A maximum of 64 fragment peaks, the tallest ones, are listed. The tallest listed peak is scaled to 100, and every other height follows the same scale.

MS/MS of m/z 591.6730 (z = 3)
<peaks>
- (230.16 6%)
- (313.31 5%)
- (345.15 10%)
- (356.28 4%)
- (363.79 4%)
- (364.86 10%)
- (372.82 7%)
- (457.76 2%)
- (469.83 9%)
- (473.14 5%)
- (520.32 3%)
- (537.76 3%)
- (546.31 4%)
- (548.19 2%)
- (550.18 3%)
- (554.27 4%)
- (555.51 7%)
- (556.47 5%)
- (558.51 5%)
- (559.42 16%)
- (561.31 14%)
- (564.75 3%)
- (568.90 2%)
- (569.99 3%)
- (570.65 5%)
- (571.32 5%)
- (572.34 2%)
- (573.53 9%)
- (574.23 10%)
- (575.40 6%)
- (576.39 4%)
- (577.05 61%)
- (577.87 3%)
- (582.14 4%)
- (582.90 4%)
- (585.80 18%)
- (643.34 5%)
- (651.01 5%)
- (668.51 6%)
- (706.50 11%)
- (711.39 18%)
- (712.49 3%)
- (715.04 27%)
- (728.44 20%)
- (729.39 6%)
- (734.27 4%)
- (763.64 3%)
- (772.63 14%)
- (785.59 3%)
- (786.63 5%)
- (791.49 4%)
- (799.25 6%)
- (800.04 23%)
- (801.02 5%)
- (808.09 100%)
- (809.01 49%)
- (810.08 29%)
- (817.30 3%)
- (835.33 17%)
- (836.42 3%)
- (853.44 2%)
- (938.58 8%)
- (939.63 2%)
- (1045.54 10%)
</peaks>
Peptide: (+229.16)-DQTC(+57.02)TPIPVK(+229.16)R - 99%
Mods: a TMT 6/10/11-plex tag on the N-terminus, carbamidomethylation on C4 and a TMT 6/10/11-plex tag on K10
Mass error: -2.7 ppm
Explained intensity: 33%
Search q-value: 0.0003
Protein: Dihydropyrimidinase (Dpys, Q63150)
Location: 480-490
Species: Rattus norvegicus
Measured neutral mass: 1771.997 Da
Marked peaks:
- 345.15: b1
- 364.86: y4^2
- 469.83: y6^2
- 473.14: b2
- 520.32: y7^2
- 546.31: a3
- 574.23: b3
- 585.80: precursor-H2O^3
- 651.01: y9^2
- 711.39: y4-NH3
- 712.49: y4-NH3 13C
- 715.04: y10^2
- 728.44: y4
- 729.39: y4 13C
- 734.27: b4
- 800.04: b10^2
- 817.30: b5-H2O
- 835.33: b5
- 836.42: b5 13C
- 938.58: y6
- 939.63: y6 13C
- 1045.54: b7

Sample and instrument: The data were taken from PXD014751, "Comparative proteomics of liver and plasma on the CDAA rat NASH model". Sample organism: Rattus norvegicus. Recorded for this sample: strain: Han Wistar (RjHan:WI); time: 12 weeks on diet; diet: CDAA and CSAA animals mixed in one TMT plex. enzyme=trypsin. How were the spectra acquired? On Orbitrap Fusion Lumos, using CID. MS2 resolution: low (0.5 m/z tolerance).